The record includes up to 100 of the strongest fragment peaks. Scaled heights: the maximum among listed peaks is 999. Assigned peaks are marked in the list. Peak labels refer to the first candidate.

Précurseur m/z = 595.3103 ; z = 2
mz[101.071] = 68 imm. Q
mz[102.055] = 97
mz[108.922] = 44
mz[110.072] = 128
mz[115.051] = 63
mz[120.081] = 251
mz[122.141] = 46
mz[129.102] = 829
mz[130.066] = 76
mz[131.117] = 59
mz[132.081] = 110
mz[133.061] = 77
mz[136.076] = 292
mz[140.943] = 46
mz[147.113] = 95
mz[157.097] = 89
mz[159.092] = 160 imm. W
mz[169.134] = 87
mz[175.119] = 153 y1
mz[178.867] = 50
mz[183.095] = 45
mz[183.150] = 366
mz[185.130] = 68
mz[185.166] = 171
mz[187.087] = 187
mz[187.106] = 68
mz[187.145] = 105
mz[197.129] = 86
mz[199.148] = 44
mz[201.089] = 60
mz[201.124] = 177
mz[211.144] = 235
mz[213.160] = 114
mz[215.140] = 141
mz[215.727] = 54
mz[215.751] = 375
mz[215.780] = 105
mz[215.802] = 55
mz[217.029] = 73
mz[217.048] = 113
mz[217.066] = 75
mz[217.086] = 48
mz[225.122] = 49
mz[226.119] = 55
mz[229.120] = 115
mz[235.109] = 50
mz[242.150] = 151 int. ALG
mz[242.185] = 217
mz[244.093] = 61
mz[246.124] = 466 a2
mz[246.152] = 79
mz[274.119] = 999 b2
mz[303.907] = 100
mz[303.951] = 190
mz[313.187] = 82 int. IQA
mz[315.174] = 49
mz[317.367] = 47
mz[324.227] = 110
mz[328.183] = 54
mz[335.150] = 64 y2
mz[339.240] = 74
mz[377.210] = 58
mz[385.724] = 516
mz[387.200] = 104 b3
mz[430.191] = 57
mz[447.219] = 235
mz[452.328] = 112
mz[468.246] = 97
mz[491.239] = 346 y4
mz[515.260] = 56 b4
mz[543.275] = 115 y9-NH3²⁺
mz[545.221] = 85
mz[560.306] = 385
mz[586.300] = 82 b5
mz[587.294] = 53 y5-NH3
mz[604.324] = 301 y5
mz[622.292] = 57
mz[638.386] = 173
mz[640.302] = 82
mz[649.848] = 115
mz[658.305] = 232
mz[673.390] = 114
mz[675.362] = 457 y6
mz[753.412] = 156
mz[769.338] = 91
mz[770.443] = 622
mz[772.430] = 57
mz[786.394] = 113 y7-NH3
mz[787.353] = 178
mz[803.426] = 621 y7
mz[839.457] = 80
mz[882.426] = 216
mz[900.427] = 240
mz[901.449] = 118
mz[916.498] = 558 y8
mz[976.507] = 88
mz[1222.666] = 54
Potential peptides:
  SWIQALGVC(+57.02)R - 99%
Modified residues: carbamidomethylation on C9
Theoretical neutral mass: 1188.6074 Da
Precursor error: -1.1 ppm
Matched intensity: 32%
Cleavages seen: 7 of 9
Protein: C-type mannose receptor 2 (Mrc2, Q64449)
Organism: Mus musculus
Neutral mass: 1188.606 Da

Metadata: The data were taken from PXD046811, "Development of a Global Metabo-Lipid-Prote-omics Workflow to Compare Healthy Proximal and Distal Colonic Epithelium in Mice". Origin (species): Mus musculus. Experimental condition: genotype: wild type; health: healthy. Protease: trypsin. Acquisition: HCD on Q Exactive HF-X.